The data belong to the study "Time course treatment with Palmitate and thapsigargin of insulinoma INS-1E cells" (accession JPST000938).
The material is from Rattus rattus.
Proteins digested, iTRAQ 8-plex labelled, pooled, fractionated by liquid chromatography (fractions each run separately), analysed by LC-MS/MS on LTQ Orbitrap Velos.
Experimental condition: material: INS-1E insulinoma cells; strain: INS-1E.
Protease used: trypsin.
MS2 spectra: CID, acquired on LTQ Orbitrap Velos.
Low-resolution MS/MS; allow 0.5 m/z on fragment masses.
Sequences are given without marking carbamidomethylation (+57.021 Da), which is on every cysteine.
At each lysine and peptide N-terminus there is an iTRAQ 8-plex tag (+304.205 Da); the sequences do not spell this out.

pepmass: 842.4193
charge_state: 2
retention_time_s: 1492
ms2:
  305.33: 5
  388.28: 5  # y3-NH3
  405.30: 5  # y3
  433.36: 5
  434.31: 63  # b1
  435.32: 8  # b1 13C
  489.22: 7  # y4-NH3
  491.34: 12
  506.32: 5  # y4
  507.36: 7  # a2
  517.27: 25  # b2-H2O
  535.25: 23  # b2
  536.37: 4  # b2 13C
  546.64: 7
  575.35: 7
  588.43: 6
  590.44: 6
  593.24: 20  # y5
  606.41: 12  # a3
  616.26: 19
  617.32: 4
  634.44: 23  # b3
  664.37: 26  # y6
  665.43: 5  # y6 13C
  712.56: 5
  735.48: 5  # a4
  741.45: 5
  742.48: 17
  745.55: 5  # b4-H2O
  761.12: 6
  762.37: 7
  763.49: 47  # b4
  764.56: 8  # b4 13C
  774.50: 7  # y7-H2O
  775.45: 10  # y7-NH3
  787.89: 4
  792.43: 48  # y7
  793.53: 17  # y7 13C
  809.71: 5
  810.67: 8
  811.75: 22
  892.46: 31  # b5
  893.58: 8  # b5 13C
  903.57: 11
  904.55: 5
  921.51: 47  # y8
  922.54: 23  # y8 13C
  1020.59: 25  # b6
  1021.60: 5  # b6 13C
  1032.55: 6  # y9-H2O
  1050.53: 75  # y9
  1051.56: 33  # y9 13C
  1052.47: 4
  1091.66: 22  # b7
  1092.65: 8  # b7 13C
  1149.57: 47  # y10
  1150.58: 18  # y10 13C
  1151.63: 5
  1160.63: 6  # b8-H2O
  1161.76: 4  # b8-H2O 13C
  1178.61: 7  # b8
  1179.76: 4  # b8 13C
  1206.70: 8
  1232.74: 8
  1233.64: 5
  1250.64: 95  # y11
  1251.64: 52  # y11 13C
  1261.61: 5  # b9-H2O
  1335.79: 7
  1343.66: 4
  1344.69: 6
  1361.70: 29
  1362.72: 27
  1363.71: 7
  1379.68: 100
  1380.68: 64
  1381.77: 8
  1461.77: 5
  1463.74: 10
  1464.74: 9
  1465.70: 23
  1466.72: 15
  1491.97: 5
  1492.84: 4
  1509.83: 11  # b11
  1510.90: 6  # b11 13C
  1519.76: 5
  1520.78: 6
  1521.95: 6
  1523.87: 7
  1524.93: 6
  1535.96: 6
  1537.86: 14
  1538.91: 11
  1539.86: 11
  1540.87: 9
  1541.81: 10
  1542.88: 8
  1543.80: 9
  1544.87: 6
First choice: ETVEEQASTTER
Chance of being right: 99%
PTMs: only the fixed ones; Molecular formula: C61[13C]7H114N19[15N]O29; Intensity explained: 59%; Cleavages seen: 10 of 11; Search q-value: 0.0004; Source protein: Cullin-4B (Cul4b, A6JMK5); Residues whose order the peaks leave open: T10-E11